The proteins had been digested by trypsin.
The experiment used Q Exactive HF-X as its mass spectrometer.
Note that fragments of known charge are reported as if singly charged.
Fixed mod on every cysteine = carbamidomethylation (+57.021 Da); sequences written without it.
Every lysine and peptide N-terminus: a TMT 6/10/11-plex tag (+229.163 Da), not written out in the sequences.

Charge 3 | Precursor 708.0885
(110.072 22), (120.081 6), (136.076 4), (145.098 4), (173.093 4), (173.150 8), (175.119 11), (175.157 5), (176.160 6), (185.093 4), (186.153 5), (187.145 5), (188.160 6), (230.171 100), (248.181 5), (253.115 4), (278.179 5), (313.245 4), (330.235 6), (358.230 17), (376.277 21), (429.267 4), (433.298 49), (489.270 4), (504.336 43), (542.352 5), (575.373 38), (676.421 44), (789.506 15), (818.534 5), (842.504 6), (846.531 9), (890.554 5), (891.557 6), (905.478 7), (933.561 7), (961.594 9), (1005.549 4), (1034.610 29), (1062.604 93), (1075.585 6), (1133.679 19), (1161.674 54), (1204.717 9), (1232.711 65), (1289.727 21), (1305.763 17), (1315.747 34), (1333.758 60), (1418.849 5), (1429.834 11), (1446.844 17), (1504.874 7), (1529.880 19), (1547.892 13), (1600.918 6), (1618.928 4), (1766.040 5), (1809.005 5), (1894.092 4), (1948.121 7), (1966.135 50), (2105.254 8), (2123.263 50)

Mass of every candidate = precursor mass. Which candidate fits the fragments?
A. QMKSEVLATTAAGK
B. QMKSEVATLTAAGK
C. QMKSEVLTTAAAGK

Option: B; peptide: QMKSEVATLTAAGK. In terms of matched b and y ions, the counts are 15 for A, 19 for B and 13 for C.

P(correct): 99%
Ion assignments:
- int. AT-28, 145.098
- int. AT, 173.093
- intact tag, 230.171
- a1, 330.235
- b1, 358.230
- y1, 376.277
- y2, 433.298
- b2, 489.270
- y3, 504.336
- y4, 575.373
- y5, 676.421
- y6, 789.506
- a3, 818.534
- b3, 846.531
- y7, 890.554
- b4, 933.561
- y8, 961.594
- a5, 1034.610
- b5, 1062.604
- a6, 1133.679
- b6, 1161.674
- a7, 1204.717
- b7, 1232.711
- a8, 1305.763
- b8-18, 1315.747
- b8, 1333.758
- a9, 1418.849
- b9, 1446.844
- b10-18, 1529.880
- b10, 1547.892
- b11-18, 1600.918
- b11, 1618.928